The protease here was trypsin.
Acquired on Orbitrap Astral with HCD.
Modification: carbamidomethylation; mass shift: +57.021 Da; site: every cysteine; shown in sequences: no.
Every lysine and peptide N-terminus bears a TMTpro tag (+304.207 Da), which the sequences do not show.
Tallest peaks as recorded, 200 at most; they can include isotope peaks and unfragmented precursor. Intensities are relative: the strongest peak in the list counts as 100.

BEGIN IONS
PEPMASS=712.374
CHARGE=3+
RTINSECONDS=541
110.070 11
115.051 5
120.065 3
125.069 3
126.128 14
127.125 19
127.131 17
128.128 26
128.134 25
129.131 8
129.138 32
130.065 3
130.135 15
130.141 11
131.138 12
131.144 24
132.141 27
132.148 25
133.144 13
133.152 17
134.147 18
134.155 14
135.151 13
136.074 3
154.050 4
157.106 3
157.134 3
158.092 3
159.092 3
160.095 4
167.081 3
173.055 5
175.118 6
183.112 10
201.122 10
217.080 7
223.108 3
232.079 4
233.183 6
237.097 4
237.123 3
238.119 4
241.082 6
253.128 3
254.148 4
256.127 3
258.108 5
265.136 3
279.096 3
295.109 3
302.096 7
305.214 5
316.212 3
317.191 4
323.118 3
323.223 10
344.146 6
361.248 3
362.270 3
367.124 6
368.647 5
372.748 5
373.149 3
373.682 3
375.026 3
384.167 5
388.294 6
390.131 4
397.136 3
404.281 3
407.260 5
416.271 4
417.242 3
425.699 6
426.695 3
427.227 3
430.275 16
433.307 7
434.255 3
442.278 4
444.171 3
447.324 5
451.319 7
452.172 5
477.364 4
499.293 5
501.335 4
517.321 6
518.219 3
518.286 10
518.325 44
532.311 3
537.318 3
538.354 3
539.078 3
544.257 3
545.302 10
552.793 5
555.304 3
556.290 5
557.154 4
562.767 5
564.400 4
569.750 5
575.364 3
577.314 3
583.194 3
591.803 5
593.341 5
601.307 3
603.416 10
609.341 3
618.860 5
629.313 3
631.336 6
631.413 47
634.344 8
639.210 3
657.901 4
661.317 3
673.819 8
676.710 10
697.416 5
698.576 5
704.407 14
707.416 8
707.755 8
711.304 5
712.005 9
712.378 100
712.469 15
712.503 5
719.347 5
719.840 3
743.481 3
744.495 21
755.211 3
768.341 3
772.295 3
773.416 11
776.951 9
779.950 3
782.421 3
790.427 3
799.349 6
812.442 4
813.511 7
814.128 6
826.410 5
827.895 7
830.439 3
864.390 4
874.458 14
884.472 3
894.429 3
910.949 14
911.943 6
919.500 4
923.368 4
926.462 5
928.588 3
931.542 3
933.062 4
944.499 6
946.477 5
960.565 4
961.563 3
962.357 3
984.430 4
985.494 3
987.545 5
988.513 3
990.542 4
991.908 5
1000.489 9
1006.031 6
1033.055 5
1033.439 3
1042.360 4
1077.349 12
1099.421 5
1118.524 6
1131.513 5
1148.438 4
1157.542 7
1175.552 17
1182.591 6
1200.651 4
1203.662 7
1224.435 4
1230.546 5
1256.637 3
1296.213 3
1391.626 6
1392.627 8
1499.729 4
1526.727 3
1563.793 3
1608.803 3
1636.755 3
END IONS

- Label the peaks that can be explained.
  712.378  precursor(3+)
631.413  b4
518.325  b3
129.138  reporter
132.141  reporter
128.128  reporter
132.148  reporter
128.134  reporter
131.144  reporter
744.495  b5
127.125  reporter
134.147  reporter
1175.552  y11
127.131  reporter
133.152  reporter
430.275  y4
130.135  reporter
874.458  y8
134.155  reporter
126.128  reporter
133.144  reporter
135.151  reporter
131.138  reporter
130.141  reporter
773.416  y7
603.416  a4
545.302  y5
129.131  reporter
1392.627  y13 iso1
433.307  a2
302.096  EGN[Deamidated] internal
1157.542  y11-H2O
813.511  b6-H2O
1118.524  y10
175.118  y1
344.146  VED internal
1391.626  y13
305.214  tag ion
317.191  y3
960.565  b7
961.563  b7 iso1
158.092  y1-NH3
157.106  y1-H2O
985.494  y9-H2O

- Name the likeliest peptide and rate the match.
  GVGIISEGN[Deamidated]ETVEDIAAR, probability 95%